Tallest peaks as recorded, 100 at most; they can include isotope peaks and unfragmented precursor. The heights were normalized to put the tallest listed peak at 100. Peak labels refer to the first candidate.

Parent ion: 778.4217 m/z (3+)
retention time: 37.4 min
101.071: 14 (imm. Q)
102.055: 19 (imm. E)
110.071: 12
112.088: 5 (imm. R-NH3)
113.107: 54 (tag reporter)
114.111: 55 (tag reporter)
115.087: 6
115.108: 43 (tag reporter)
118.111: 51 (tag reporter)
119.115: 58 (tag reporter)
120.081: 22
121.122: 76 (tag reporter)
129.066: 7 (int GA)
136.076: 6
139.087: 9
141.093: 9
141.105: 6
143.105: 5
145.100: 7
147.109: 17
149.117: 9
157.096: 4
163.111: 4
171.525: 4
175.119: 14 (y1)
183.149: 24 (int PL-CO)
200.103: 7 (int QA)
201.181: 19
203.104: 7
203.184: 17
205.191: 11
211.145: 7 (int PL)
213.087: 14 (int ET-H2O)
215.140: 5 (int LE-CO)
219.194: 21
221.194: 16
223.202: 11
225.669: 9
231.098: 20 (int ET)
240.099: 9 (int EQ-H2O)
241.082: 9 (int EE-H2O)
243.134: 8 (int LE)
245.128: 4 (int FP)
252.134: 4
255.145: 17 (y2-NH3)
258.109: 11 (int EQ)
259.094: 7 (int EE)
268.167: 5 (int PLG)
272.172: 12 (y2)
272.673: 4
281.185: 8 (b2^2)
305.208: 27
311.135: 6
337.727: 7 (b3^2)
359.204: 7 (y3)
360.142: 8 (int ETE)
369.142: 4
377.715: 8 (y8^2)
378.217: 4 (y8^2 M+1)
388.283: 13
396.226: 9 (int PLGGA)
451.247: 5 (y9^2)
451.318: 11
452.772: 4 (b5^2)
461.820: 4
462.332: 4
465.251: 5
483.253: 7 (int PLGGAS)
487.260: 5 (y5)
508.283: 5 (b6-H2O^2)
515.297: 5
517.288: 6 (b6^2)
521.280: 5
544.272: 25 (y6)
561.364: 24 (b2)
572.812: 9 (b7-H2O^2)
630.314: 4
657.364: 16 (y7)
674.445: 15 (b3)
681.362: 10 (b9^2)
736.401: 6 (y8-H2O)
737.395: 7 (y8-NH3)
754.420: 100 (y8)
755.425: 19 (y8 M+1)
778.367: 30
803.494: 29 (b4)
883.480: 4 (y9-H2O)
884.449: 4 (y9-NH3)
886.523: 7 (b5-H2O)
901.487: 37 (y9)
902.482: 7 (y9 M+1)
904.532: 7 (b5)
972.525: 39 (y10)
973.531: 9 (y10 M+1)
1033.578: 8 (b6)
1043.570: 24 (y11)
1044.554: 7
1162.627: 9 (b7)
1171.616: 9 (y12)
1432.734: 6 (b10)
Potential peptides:
* K[iTRAQ8plex]QLETEEQAAFPLGGASPR (very strong)
Theoretical neutral mass: 2332.2330 Da | Mass error: +4.4 ppm | Explained intensity: 75% | Cleavages seen: 16 of 18 | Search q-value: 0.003

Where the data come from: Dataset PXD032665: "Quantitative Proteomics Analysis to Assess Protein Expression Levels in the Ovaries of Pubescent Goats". The material is from Capra hircus. The digest was prepared with trypsin. Acquired on Q Exactive HF.